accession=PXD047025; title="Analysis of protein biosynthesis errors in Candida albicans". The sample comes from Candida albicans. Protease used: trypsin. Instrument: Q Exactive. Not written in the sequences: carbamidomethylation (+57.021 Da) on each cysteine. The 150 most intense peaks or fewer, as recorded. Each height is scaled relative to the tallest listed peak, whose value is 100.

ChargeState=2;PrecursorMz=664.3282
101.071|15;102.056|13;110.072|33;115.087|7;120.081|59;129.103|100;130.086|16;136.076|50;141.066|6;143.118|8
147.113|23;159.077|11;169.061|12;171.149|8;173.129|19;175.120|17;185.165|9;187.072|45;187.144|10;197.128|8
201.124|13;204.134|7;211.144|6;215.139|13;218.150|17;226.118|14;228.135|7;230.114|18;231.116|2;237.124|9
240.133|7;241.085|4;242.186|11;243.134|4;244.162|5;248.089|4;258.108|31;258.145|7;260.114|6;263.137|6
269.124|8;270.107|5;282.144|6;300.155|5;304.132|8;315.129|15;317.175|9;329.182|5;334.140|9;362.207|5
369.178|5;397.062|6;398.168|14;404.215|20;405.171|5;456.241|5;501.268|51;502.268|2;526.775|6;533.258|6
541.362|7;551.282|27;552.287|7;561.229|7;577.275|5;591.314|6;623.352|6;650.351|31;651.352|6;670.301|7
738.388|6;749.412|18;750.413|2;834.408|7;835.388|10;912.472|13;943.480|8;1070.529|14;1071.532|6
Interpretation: (+27.99)-SAAGTYVVFGEAK (confidence 80%) or S(+27.99)AAGTYVVFGEAK (confidence 10%)
Protein: Nascent polypeptide-associated complex subunit alpha (EGD2, Q5ANP2) | Location: 60-72 | Protein's organism: Candida albicans
Assignments for the leading candidate:
m/z 102.056: E immonium
m/z 120.081: F immonium
m/z 129.103: y1-18
m/z 130.086: y1-17
m/z 136.076: Y immonium
m/z 147.113: y1
m/z 159.077: a2
m/z 169.061: b2-18
m/z 187.072: b2
m/z 201.124: y2-17
m/z 218.150: y2
m/z 230.114: a3
m/z 231.116: a3+i
m/z 258.108: b3
m/z 263.137: internal-YV
m/z 315.129: b4
m/z 329.182: y3-18
m/z 334.140: internal-FGE
m/z 362.207: internal-YVV
m/z 398.168: b5-18
m/z 404.215: y4
m/z 526.775: y10-18(2+)
m/z 551.282: y5
m/z 552.287: y5+i
m/z 561.229: b6-18
m/z 650.351: y6
m/z 651.352: y6+i
m/z 749.412: y7
m/z 750.413: y7+i